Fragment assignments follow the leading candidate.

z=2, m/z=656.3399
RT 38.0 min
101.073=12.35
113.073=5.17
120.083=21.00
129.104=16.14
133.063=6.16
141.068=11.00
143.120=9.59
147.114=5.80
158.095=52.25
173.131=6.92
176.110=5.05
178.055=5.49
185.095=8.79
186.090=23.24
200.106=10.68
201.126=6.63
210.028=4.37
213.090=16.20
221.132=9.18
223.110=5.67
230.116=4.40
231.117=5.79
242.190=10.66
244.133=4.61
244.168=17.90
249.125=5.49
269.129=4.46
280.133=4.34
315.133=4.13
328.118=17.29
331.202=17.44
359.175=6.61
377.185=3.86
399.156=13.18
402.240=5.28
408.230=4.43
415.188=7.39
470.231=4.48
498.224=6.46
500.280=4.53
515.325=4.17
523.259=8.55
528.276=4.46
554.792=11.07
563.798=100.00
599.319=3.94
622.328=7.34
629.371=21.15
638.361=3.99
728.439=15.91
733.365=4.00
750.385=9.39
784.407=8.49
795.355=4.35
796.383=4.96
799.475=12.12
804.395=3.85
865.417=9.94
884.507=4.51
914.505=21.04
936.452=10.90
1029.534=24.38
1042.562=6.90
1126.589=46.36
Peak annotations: 147.114 y1, 244.168 y2, 331.202 y3, 402.240 y4, 515.325 y5, 629.371 y6, 728.439 y7, 799.475 y8, 914.505 y9, 1029.534 y10, 1126.589 y11, 563.798 y11^2, 599.319 y12^2, 186.090 b2, 129.104 y1-18, 554.792 y11-18^2, 158.095 a2, 185.095 int. SP, 213.090 int. PD, 328.118 int. PDD, 399.156 int. APDD, 498.224 int. PDDAV
Rank 1: NAPDDAVNLASPK (firm)
Modified residues: none; Formula: C55H90N16O21; Monoisotopic mass: 1310.6466 Da; Intensity explained: 62%; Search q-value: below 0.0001; Species: Leuconostoc gelidum; Measured neutral mass: 1310.665 Da; Order not fixed by the main ion series: none

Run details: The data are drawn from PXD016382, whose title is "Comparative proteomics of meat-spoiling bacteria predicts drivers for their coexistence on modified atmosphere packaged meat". Sample details: material: bacterial cells; medium: meat simulation medium; time: exponential growth phase. Digestion enzyme: trypsin. Setup: Q Exactive HF-X, HCD.